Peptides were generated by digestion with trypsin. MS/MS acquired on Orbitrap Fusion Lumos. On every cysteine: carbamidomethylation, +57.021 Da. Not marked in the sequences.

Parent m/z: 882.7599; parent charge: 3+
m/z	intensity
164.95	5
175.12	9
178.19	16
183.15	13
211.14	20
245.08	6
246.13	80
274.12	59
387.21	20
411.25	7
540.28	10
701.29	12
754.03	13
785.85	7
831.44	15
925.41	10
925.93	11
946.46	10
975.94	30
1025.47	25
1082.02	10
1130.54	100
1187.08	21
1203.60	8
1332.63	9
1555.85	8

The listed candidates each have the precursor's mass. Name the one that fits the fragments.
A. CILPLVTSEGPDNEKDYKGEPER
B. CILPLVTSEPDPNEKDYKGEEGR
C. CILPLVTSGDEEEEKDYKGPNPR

Choose C, CILPLVTSGDEEEEKDYKGPNPR.

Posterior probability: 99%
Marked peaks:
- y1+, 175.12
- internal-LP-CO, 183.15
- internal-LP, 211.14
- internal-DE, 245.08
- a2+, 246.13
- b2+, 274.12
- b3+, 387.21
- y5+, 540.28
- y7+, 831.44
- y16++, 925.41
- y8+, 946.46
- y17++, 975.94
- y18++, 1025.47
- y19++, 1082.02
- y20++, 1130.54
- y21++, 1187.08
- y10+, 1203.60
- y11+, 1332.63